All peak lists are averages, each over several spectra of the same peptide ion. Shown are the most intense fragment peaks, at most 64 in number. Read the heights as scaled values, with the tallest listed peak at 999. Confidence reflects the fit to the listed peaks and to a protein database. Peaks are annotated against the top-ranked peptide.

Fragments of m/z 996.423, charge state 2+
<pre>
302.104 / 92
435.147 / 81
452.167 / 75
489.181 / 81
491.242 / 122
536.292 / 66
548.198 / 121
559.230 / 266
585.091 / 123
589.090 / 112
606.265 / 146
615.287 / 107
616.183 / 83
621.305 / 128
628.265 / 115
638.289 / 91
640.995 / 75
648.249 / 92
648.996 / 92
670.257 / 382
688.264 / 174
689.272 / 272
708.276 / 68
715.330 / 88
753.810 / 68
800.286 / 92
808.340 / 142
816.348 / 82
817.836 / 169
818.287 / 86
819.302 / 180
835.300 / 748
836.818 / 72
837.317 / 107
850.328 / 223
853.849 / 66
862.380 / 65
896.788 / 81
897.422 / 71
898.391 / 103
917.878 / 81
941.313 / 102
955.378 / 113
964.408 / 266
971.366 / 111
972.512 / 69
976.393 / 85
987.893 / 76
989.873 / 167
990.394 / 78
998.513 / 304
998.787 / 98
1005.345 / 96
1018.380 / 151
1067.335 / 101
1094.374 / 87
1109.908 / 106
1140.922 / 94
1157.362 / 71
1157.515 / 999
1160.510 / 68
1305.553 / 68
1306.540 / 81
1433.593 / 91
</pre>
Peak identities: {"491.242": "y5", "606.265": "y6", "850.328": "y8", "1157.515": "y11", "1433.593": "y13", "559.230": "b6", "688.264": "b7", "835.300": "b8", "808.340": "y15-18^2+", "670.257": "b7-18", "964.408": "precursor-64^2+", "987.893": "precursor-17^2+"}
Peptide: SAEAEAEM(ox)PPLEDDAGESK (high, 90%)
Modified residues: oxidation on M8
Formula: C80H126N20O37S
Explained intensity: 40%
Order not shown by the fragments: S1-A6, P9-L11, E12-D13, A15-K19

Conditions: Derived from Zea mays. The technique used to fragment the peptides was CID.